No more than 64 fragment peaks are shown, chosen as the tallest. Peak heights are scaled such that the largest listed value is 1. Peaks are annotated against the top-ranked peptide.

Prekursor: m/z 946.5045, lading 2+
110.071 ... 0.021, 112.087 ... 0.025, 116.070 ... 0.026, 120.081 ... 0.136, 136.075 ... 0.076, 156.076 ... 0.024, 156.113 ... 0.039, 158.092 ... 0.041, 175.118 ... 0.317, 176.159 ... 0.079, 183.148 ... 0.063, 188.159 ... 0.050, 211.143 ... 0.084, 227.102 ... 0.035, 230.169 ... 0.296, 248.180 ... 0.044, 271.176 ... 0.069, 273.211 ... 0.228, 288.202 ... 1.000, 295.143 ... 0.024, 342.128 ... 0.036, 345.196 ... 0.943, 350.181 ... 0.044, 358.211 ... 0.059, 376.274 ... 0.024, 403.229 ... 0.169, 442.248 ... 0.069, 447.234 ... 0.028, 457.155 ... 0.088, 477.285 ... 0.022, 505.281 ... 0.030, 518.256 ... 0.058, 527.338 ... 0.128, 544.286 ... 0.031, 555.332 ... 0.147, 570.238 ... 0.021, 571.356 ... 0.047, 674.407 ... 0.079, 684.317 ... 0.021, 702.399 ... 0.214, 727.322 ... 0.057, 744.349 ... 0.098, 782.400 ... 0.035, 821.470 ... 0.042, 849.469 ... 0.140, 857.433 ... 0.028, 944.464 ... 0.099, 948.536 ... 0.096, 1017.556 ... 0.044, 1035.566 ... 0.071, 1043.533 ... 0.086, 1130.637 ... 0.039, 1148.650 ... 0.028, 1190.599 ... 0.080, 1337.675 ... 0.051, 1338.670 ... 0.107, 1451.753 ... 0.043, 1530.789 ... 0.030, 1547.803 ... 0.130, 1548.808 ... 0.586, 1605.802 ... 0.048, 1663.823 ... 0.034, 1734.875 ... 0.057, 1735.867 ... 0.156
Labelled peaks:
imm(R-NH3) 112.09
imm(F) 120.08
y1-NH3 158.09
y1 175.12
int. PL-CO 183.15
int. PL 211.14
int. PE 227.10
intact tag 230.17
y2-NH3 271.18
y2 288.20
int. FF 295.14
int. PED 342.13
b1 345.20
int. PLF 358.21
y3 403.23
b2 442.25
int. PEDD 457.16
int. PLFF 505.28
y4 518.26
a3 527.34
b3 555.33
int. PEDDL 570.24
a4 674.41
b4 702.40
y6-NH3 727.32
y6 744.35
a5 821.47
b5 849.47
y7 857.43
y8 944.46
b6 948.54
b7-H2O 1017.56
b7 1035.57
y9 1043.53
b8-H2O 1130.64
b8 1148.65
y10 1190.60
y11 1337.68
y13-NH3 1530.79
y13 1547.80
Best hit: (+229.16)-DPLFFVSLPEDDLR
P(correct): 99%
Molecular formula: C85[13C]4H135N18[15N]O26; Precursor mass error: +0.8 ppm; Backbone bonds with an ion: 12 of 13; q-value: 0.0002; Organism: Nematostella vectensis; Neutral mass: 1890.994 Da; Stretches of unproven order: P9-E10

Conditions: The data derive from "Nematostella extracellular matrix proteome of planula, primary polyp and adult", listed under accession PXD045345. Sample: Nematostella vectensis. Recorded for this sample: material: decellularized mesoglea (extracellular matrix). For digestion, trypsin was used. Mass spectrometer: Q Exactive.